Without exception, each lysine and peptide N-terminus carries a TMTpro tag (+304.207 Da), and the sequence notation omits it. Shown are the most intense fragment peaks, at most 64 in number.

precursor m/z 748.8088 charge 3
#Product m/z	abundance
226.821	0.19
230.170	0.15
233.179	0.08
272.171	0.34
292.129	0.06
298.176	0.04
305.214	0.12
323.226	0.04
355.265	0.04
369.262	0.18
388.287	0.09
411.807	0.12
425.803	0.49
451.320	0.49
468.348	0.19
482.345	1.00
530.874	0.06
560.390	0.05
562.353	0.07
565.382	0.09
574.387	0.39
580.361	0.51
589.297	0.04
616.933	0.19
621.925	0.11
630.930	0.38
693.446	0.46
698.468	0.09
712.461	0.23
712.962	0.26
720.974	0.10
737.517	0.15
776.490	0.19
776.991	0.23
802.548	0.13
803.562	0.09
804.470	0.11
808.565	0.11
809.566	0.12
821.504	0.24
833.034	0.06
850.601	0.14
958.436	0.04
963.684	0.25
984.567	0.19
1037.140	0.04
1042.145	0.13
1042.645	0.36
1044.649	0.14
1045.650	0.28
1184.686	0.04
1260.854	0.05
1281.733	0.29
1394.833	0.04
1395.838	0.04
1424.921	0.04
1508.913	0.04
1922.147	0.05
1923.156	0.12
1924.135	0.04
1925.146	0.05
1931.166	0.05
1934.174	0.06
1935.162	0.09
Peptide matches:
* KLLPSLYQLEK	almost certain, 99%
PTMs: only the fixed ones
Chemical formula: C87[13C]21H181N17[15N]6O26
Monoisotopic mass: 2243.4075 Da
Precursor mass error: -1.3 ppm
Measured neutral mass: 2243.405 Da
Order taken from the database: none
Interpreted peaks:
  482.345 b3²⁺
  580.361 y2
  425.803 b2²⁺
  451.320 y1
  693.446 y3
  574.387 b5²⁺
  630.930 b6²⁺
  1281.733 y8
  712.962 b7²⁺ isotope
  963.684 b3
  821.504 y4
  776.991 b8²⁺ isotope
  712.461 b7²⁺
  776.490 b8²⁺
  984.567 y5
  369.262 b1²⁺
  737.517 b1
  850.601 b2
  305.214 whole tag
  621.925 b6-H2O²⁺
  804.470 y4-NH3
  565.382 b5-H2O²⁺
  562.353 y2-H2O
  833.034 b9²⁺
  530.874 b4²⁺
  292.129 YQ internal
  1260.854 b6
  1184.686 y7
  589.297 PSLYQ internal
  298.176 LPS internal
  1395.838 y9 isotope
  1394.833 y9

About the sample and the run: The digest was prepared with trypsin. Instrument of acquisition: Orbitrap Fusion Lumos.